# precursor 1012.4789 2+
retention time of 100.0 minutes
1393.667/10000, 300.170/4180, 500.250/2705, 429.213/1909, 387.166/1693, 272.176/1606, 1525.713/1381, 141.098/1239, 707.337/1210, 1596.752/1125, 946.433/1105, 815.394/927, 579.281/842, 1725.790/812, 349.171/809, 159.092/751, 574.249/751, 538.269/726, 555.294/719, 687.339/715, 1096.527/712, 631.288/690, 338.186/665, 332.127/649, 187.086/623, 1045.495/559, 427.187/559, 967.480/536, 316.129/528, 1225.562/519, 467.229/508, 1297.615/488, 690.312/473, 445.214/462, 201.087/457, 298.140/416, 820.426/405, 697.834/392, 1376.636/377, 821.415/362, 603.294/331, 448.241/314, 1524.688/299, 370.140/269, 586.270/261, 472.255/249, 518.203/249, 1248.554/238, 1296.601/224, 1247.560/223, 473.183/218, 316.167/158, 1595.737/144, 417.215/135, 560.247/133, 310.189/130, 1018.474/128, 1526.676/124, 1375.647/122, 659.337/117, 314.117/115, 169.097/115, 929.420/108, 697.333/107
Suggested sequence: LWEAMPAEEFIQMVSDK
Certainty: 99%
Mods: none
Formula: C91H138N20O28S2
Error: +0.1 ppm
Share of listed intensity explained: 69%
Backbone bonds with an ion: 13 of 16
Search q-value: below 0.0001
Order taken from the database: L1-W2, S15-K17
Annotated peaks:
1393.667/10000 (y12), 300.170/4180 (b2), 500.250/2705 (b4), 429.213/1909 (b3), 387.166/1693 (int WEA), 272.176/1606 (a2), 1525.713/1381 (unassigned), 141.098/1239 (unassigned), 707.337/1210 (y6), 1596.752/1125 (unassigned), 946.433/1105 (unassigned), 815.394/927 (unassigned), 579.281/842 (y5), 1725.790/812 (unassigned), 349.171/809 (y3), 159.092/751 (immonium W), 574.249/751 (int PAEEF), 538.269/726 (unassigned), 555.294/719 (unassigned), 687.339/715 (unassigned), 1096.527/712 (y9), 631.288/690 (b5), 338.186/665 (unassigned), 332.127/649 (int EAM), 187.086/623 (unassigned), 1045.495/559 (unassigned), 427.187/559 (unassigned), 967.480/536 (y8), 316.129/528 (int WE), 1225.562/519 (y10), 467.229/508 (unassigned), 1297.615/488 (unassigned), 690.312/473 (y6-NH3), 445.214/462 (unassigned), 201.087/457 (int EA), 298.140/416 (int PAE), 820.426/405 (y7), 697.834/392 (unassigned), 1376.636/377 (y12-NH3), 821.415/362 (unassigned), 603.294/331 (a5), 448.241/314 (y4), 1524.688/299 (y13), 370.140/269 (unassigned), 586.270/261 (unassigned), 472.255/249 (a4), 518.203/249 (int WEAM), 1248.554/238 (unassigned), 1296.601/224 (y11), 1247.560/223 (unassigned), 473.183/218 (unassigned), 316.167/158 (unassigned), 1595.737/144 (y14), 417.215/135 (unassigned), 560.247/133 (unassigned), 310.189/130 (unassigned), 1018.474/128 (unassigned), 1526.676/124 (unassigned), 1375.647/122 (y12-H2O), 659.337/117 (unassigned), 314.117/115 (int EAM-H2O), 169.097/115 (int PA), 929.420/108 (unassigned), 697.333/107 (y12^2)

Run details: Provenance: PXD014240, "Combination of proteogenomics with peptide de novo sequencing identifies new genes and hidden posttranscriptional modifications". organism=Sordaria macrospora. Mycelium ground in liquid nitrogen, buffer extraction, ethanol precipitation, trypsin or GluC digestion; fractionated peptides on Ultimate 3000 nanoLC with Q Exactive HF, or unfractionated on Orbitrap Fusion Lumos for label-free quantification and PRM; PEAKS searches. Experimental condition: strain: R19027 (wild type); genotype: wild type; genome: PRJNA391581; material: mycelium; time: 7 days; medium: BMM liquid medium; method: trypsin digestion, pH 8. The digest was prepared with trypsin.